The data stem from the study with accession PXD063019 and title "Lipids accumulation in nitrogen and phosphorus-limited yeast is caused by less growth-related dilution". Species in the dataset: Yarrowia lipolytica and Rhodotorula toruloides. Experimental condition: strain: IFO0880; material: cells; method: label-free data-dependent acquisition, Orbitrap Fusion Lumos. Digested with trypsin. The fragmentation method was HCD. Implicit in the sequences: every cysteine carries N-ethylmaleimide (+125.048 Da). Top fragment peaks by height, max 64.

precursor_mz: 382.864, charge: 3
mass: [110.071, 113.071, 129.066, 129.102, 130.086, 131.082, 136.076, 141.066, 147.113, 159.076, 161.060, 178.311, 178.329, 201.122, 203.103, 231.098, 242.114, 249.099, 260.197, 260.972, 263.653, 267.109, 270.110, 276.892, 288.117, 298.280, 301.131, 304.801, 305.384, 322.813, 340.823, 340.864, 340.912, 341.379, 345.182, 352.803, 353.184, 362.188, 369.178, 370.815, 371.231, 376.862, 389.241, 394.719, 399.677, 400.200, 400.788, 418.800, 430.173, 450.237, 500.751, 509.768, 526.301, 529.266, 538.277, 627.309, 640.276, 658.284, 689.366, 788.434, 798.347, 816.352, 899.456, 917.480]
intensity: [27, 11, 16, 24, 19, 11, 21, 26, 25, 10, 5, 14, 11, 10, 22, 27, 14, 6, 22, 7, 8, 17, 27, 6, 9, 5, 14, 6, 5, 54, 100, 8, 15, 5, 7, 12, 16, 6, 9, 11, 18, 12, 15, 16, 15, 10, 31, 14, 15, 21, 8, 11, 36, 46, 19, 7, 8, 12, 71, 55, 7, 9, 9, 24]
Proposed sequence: AGTEVYHELK
Posterior probability: 99%
Other candidates: none found
Chemical formula: C51H79N13O17 | Backbone bonds with an ion: 9 of 9 | Species: Yarrowia lipolytica
Interpreted peaks: 147.113 y1; 260.197 y2; 389.241 y3; 526.301 y4; 263.653 y4++; 689.366 y5; 345.182 y5++; 788.434 y6; 394.719 y6++; 917.480 y7; 509.768 y8++; 538.277 y9++; 129.066 b2; 129.102 y1-H2O; 130.086 y1-NH3; 371.231 y3-H2O; 899.456 y7-H2O; 450.237 y7-H2O++; 529.266 y9-H2O++; 376.862 prec-H2O+++; 131.082 int. GT-CO; 141.066 int. GT-H2O; 159.076 int. GT; 203.103 int. TE-CO; 231.098 int. TE; 249.099 int. HE-H2O; 267.109 int. HE; 270.110 int. GTE-H2O; 288.117 int. GTE; 301.131 int. YH; 400.200 int. VYH; 430.173 int. YHE; 110.071 immonium H; 136.076 immonium Y